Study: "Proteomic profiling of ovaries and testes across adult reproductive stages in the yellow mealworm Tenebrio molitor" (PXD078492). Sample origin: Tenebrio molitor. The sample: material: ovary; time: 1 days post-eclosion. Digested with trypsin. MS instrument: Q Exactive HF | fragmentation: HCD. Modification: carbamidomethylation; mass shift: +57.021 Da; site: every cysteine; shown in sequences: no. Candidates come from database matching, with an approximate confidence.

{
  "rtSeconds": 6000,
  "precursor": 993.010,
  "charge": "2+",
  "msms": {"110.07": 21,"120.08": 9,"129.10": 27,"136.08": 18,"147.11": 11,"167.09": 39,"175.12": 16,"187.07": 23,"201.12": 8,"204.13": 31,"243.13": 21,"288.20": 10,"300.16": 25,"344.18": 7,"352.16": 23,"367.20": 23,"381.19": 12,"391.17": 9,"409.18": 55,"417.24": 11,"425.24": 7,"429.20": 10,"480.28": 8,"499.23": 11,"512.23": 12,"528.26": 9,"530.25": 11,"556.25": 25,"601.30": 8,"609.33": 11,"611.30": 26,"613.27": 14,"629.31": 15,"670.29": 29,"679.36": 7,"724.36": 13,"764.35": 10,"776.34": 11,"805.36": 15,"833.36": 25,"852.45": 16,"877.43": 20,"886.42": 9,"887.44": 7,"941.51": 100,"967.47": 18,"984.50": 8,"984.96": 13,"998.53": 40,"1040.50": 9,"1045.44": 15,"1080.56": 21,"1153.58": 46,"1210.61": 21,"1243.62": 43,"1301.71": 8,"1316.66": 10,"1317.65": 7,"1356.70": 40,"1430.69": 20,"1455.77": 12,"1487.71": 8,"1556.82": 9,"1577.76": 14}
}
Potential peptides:
* GELETVIYLDKDELYGK	near certain
Modified residues: none
Chemical formula: C90H141N19O31
Monoisotopic mass: 1984.0041 Da
Intensity explained: 36%
Cleavages seen: 14 of 16
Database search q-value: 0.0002
Precursor neutral mass: 1984.005 Da
Explained peaks:
y1-H2O: 129.10
Y immonium: 136.08
y1: 147.11
b2: 187.07
y2: 204.13
b3: 300.16
internal-LET: 344.18
y3: 367.20
b4: 429.20
y4: 480.28
b5-H2O: 512.23
b5: 530.25
y5: 609.33
b6-H2O: 611.30
b6: 629.31
y7: 852.45
y8: 967.47
precursor-NH3^2: 984.50
y9: 1080.56
y10: 1243.62
y11: 1356.70
y12: 1455.77
y13: 1556.82